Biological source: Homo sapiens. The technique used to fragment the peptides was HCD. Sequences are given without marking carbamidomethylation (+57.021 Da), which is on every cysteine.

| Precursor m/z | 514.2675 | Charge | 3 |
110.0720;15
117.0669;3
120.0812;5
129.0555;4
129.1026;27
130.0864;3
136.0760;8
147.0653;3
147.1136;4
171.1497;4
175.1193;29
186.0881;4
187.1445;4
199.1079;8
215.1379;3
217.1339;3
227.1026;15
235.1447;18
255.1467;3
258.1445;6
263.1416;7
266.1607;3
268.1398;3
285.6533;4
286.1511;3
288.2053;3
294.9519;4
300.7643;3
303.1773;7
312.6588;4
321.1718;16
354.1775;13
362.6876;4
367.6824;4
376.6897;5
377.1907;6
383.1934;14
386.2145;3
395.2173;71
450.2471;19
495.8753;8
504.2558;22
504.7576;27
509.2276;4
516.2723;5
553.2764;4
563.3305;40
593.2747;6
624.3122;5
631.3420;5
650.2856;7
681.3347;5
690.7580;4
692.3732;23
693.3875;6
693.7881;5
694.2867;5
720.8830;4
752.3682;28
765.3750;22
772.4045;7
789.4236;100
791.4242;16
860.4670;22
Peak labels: H immonium = 110.0720, F immonium = 120.0812, y1 = 175.1193, int. PE-CO = 199.1079, int. PE = 227.1026, b2 = 266.1607, b5-H2O(2+) = 268.1398, y2-NH3 = 286.1511, y2 = 303.1773, b7-H2O(2+) = 367.6824, b7(2+) = 376.6897, y6-H2O(2+) = 386.2145, y6(2+) = 395.2173, y3 = 450.2471, b5 = 553.2764, y4 = 563.3305, b6 = 681.3347, y5 = 692.3732, b7 = 752.3682, y6-NH3 = 772.4045, y6 = 789.4236, y7 = 860.4670
Call: HKDTAQAPEIFQR (99%)
Mods: none | Formula: C67H105N21O21 | Monoisotopic mass: 1539.7794 Da | Mass error: +0.8 ppm | Intensity explained: 56% | Bond coverage: 9 of 12 | Organism: Homo sapiens